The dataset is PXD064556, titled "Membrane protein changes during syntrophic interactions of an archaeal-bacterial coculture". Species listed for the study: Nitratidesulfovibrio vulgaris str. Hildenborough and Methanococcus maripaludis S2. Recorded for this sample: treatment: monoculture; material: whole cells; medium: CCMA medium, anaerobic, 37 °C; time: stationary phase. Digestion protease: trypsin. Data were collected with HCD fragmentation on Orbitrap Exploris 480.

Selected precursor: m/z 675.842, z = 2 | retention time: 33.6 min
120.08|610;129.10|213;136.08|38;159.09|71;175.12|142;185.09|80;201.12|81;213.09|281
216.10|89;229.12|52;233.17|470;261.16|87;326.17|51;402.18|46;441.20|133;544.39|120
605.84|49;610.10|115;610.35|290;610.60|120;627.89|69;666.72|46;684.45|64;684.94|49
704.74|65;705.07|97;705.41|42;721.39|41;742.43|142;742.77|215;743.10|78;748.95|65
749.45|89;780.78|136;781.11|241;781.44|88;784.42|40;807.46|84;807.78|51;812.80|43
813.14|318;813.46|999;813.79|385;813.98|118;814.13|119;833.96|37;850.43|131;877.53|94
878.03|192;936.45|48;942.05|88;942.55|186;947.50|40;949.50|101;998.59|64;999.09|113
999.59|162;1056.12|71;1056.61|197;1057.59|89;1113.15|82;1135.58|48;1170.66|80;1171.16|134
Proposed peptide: TNWVEVDFNVK
Confidence: 90%
Modified residues: none
Theoretical neutral mass: 1349.6616 Da
Protein: ATP/GTP-binding site motif A (P-loop):PUA domain:Queuine/other tRNA-ribosyltransferase:Uncharacterized domain 2 (MMP1595, Q6LWV9)
Protein positions: 470-480
Organism: Methanococcus maripaludis
Measured neutral mass: 1349.669 Da
Order taken from the database: T1-N2, V6-K11
Peak annotations:
imm(F): 120.08
y1-H2O: 129.10
imm(W): 159.09
b2: 216.10
b3: 402.18
y6: 721.39
y7: 850.43
y8: 949.50
y9: 1135.58